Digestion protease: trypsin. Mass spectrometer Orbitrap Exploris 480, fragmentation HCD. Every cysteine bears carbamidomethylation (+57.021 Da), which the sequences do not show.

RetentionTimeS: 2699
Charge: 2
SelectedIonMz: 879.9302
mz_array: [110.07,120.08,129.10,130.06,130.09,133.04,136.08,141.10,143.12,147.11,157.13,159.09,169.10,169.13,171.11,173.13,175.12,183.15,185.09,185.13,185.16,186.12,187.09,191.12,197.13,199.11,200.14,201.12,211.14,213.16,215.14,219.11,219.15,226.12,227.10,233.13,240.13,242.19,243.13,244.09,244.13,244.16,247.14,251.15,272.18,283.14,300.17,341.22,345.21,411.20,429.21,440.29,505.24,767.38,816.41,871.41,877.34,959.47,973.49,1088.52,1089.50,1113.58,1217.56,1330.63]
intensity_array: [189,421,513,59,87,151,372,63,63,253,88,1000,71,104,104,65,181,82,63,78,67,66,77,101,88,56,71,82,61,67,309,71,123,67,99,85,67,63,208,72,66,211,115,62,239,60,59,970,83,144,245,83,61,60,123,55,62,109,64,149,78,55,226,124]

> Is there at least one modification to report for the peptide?
Modifications to report: none.

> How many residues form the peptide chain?
It contains 15 residues.

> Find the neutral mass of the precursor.
Multiplying (m/z − 1.00728) by 2 gives a neutral mass of 1757.846 Da.

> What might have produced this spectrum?
ELWIEEGDFAEVPPK, confident

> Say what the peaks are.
{"y1": 147.11, "y2": 244.16, "y3": 341.22, "y4": 440.29, "y9": 959.47, "y10": 1088.52, "y11": 1217.56, "b2": 243.13, "b3": 429.21, "y1-H2O": 129.10, "y1-NH3": 130.09, "b3-H2O": 411.20, "a2": 215.14, "parent-NH3²⁺": 871.41, "internal-VP-CO": 169.13, "internal-FA-CO": 191.12, "internal-VP": 197.13, "internal-FA": 219.11, "internal-LW-CO": 272.18, "internal-LW": 300.17, "imm F": 120.08, "imm W": 159.09}

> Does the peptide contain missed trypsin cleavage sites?
No missed cleavages.

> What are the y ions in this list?
y1, y2, y3, y4, y9, y10 and y11.

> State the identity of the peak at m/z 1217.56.
The peak at m/z 1217.56 is assigned to y11, which represents the last 11 residues (EEGDFAEVPPK), charge 1+.